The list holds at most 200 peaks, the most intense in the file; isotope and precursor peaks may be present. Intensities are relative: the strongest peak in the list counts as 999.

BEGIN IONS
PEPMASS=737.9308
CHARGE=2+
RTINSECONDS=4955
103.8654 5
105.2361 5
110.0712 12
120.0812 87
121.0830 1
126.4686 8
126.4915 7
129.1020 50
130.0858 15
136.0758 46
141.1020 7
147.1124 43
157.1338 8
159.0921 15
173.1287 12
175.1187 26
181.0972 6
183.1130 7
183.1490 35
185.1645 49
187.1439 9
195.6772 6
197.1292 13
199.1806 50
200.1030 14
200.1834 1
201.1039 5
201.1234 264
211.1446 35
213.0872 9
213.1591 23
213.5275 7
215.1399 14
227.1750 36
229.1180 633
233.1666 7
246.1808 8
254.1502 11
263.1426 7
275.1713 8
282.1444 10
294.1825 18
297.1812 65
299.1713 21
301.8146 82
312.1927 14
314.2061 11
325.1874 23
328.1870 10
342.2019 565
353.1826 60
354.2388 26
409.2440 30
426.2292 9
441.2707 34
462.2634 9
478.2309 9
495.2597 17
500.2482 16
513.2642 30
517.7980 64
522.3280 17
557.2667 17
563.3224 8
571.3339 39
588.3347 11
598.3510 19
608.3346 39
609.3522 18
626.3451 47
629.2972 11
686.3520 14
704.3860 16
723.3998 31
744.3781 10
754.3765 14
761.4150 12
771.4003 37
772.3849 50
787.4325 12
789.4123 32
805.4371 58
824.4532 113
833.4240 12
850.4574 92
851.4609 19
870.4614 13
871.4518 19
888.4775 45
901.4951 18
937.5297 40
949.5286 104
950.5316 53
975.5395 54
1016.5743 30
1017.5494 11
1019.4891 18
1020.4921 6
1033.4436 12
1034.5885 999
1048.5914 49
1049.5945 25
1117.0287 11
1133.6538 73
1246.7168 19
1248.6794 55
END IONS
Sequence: DILVPLTNSLYVK
Match probability: 99%
Other candidates: n/a
Modified residues: none | Monoisotopic mass: 1473.8443 Da | Share of listed intensity explained: 68% | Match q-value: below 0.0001 | Neutral mass: 1473.847 Da | Residues whose order the peaks leave open: D1-I2, N8-S9
What each peak is:
- y1-H2O, 129.1020
- y1-NH3, 130.0858
- imm Y, 136.0758
- y1, 147.1124
- internal PL-CO, 183.1490
- internal LV-CO, 185.1645
- internal LT-CO, 187.1439
- internal VP, 197.1292
- internal IL-CO, 199.1806
- internal IL-CO isotope, 200.1834
- a2, 201.1234
- internal PL, 211.1446
- internal LV, 213.1591
- internal LT, 215.1399
- internal IL, 227.1750
- b2, 229.1180
- y2, 246.1808
- internal PLT-H2O, 294.1825
- internal PLT, 312.1927
- a3, 314.2061
- b3, 342.2019
- y3, 409.2440
- b4, 441.2707
- internal NSLY, 478.2309
- internal PLTNS, 513.2642
- y9²⁺, 517.7980
- y4, 522.3280
- y6, 723.3998
- y7, 824.4532
- y8, 937.5297
- y9-H2O, 1016.5743
- y9-NH3, 1017.5494
- y9, 1034.5885
- b10-H2O, 1048.5914
- b10-H2O isotope, 1049.5945
- y10, 1133.6538

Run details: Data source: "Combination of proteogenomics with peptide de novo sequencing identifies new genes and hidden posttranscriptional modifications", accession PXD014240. The sample was sourced from Sordaria macrospora. Proteogenomics study refining the genome annotation of the model fungus Sordaria macrospora by combining database searches, six-frame translation and de novo peptide sequencing. Wild-type mycelium was grown in different media (BMM, CM, SWG) and for different times (2 to 7 days) to cover developmental and physiological states, including detection of A-to-I RNA editing events. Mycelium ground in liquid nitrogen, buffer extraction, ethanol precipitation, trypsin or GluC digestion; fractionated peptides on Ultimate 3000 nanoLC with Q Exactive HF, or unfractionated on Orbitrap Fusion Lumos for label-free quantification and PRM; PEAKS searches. Sample details: strain: R19027 (wild type); genotype: wild type; genome: PRJNA391581; material: mycelium; time: 7 days; medium: BMM liquid medium; method: trypsin digestion, pH 8. The protease used was trypsin.